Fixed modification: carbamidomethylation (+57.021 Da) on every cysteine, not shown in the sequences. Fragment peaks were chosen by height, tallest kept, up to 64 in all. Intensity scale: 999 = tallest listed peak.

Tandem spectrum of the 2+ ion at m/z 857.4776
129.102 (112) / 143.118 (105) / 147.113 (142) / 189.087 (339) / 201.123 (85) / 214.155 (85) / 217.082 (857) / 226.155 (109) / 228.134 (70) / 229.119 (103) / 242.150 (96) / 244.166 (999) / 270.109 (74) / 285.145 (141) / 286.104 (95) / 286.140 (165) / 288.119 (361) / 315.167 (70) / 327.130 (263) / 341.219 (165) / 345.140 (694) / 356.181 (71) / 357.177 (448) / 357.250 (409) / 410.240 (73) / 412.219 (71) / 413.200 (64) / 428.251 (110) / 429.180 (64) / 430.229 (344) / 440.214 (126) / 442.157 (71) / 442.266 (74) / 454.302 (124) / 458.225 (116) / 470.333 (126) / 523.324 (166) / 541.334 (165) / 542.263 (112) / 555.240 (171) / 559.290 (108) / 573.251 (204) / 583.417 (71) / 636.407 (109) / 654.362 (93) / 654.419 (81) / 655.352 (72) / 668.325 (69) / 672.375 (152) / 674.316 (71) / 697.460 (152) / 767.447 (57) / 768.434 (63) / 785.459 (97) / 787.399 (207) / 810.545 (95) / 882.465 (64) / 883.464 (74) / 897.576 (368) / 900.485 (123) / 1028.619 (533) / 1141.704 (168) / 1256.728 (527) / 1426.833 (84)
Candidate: SEAGIDIMSINLLLPK
Probability correct: 0.99
Modifications: none
Mass error: +1.4 ppm
Share of listed intensity explained: 77%
Bond coverage: 14 of 15
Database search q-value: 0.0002
Identified fragments:
129.102 y1-H2O
147.113 y1
189.087 a2
201.123 internal SI
217.082 b2
226.155 y2-H2O
228.134 internal IN
229.119 internal ID
242.150 internal AGI
244.166 y2
270.109 b3-H2O
286.140 internal GID
288.119 b3
315.167 internal SIN
327.130 b4-H2O
341.219 internal INL
345.140 b4
357.177 internal AGID
357.250 y3
428.251 internal SINL
430.229 a5
440.214 b5-H2O
454.302 internal INLL
458.225 b5
470.333 y4
555.240 b6-H2O
573.251 b6
583.417 y5
668.325 b7-H2O
697.460 y6
810.545 y7
897.576 y8
1028.619 y9
1141.704 y10
1256.728 y11
1426.833 y13

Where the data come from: The peptides come from proteins digested with trypsin. Acquisition details: instrument Orbitrap Exploris 480, fragmentation HCD.